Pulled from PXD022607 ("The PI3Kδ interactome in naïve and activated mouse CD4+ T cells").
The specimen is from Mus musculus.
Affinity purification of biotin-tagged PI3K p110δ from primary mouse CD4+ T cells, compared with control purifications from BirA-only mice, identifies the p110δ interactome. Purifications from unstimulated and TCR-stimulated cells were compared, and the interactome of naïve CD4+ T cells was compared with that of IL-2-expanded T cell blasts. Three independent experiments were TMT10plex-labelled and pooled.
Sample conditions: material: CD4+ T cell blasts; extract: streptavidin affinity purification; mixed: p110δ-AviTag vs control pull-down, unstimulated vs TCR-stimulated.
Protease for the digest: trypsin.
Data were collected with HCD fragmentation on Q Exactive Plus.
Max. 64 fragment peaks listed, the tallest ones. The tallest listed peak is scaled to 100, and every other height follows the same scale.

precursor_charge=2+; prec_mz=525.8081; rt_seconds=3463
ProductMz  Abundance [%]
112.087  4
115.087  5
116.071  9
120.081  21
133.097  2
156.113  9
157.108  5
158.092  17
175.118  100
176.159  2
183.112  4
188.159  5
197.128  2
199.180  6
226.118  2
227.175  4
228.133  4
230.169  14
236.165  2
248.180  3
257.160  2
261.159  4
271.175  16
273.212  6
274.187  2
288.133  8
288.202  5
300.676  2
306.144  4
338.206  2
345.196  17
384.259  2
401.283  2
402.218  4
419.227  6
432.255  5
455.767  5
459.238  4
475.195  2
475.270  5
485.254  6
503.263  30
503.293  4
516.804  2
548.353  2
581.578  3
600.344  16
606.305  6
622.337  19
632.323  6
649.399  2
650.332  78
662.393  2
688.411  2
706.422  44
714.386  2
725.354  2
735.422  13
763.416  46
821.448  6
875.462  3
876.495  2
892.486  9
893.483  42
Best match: [TMT6plex]-DGTFLIR
Chance of being right: 50%
Competing matches: [TMT6plex]-DGTFLLR, probability 50%
Precursor neutral mass: 1049.602 Da
Identified fragments (top candidate): y1 = 175.118; y2 = 288.202; y3 = 401.283; y4 = 548.353; y5 = 649.399; y6 = 706.422; b1 = 345.196; b2 = 402.218; b3 = 503.263; b4 = 650.332; b5 = 763.416; b6 = 876.495; y1-H2O = 157.108; y1-NH3 = 158.092; y2-NH3 = 271.175; y3-NH3 = 384.259; y6-H2O = 688.411; b3-H2O = 485.254; b4-H2O = 632.323; a3 = 475.270; a4 = 622.337; a5 = 735.422; prec-H2O++ = 516.804; int(LI-CO) = 199.180; int(LI) = 227.175; int(FL) = 261.159; int(GTF-H2O) = 288.133; int(GTF) = 306.144; int(GTFL) = 419.227; imm R-NH3 = 112.087; imm F = 120.081; intact tag = 230.169